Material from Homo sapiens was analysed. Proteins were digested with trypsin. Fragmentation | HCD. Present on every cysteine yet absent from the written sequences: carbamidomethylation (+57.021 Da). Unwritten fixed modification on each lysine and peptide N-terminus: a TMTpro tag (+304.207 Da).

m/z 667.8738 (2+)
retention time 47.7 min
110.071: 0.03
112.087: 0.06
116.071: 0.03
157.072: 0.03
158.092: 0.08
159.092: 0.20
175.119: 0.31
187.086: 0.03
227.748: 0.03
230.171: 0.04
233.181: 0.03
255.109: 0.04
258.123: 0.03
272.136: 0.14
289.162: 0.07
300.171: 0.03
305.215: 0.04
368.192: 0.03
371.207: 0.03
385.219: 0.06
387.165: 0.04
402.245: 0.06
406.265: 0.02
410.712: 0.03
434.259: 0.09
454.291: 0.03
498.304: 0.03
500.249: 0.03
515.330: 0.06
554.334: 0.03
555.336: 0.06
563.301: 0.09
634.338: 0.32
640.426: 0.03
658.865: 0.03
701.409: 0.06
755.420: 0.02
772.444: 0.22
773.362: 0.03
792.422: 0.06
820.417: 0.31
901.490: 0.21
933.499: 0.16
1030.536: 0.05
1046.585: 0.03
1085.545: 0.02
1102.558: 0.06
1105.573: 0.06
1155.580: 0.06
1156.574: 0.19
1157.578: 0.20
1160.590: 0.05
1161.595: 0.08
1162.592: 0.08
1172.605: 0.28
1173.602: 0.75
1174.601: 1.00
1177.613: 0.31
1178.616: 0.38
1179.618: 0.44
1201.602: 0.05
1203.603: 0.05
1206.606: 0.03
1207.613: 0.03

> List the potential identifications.
EEAWLLNR (99%)

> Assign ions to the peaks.
112.087: imm. R-NH3
158.092: y1-NH3
159.092: imm. W
175.119: y1
272.136: y2-NH3
289.162: y2
305.215: cleaved tag
371.207: int(AWL)
385.219: y3-NH3
387.165: int(EAW)
402.245: y3
406.265: a1
434.259: b1
498.304: y4-NH3
500.249: int(EAWL)
515.330: y4
563.301: b2
634.338: b3
658.865: prec-H2O(2+)
701.409: y5
755.420: y6-NH3
772.444: y6
792.422: a4
820.417: b4
901.490: y7
933.499: b5
1046.585: b6

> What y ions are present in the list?
y1, y2, y3, y4, y5, y6 and y7.